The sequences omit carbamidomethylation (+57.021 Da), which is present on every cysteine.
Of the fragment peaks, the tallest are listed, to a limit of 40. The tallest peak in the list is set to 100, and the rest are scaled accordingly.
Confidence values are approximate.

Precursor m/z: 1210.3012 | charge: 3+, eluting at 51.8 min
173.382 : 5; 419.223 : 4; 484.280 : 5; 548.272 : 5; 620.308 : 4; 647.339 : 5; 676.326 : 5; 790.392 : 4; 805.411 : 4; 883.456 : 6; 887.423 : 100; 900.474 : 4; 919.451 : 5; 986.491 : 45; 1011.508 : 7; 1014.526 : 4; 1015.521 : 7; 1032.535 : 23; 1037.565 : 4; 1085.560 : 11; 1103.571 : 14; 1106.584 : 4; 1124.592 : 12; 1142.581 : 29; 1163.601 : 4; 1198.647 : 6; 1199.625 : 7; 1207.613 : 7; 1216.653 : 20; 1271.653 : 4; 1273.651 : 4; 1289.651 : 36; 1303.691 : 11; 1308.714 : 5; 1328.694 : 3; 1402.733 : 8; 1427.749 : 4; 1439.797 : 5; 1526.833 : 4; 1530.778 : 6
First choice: EIVAAYGTNIAISPTIAGDLQQIFGVVPNGAEGSQK, probability 99%
Modifications: none; Formula: C161H258N42O53; Calculated monoisotopic mass: 3627.8784 Da; Intensity explained: 82%; Species: Ferrimicrobium acidiphilum; Precursor neutral mass: 3627.882 Da
Interpreted peaks:
419.22	y4
548.27	y5
676.33	y7
887.42	y9
986.49	y10
1085.56	y11
1142.58	y12
1289.65	y13
1402.73	y14
1530.78	y15
1163.60	y23^2
484.28	b5
647.34	b6
805.41	b8
919.45	b9
1032.54	b10
1103.57	b11
1216.65	b12
1303.69	b13
1271.65	y13-H2O
1014.53	b10-H2O
1015.52	b10-NH3
1198.65	b12-H2O
1199.63	b12-NH3

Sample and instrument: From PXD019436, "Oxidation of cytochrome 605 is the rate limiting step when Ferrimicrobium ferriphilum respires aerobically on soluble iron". Taxonomy: Ferrimicrobium acidiphilum DSM 19497. Sample details: strain: DSM 19497; material: cells. Digestion enzyme: trypsin. Instrument: Orbitrap Fusion, HCD.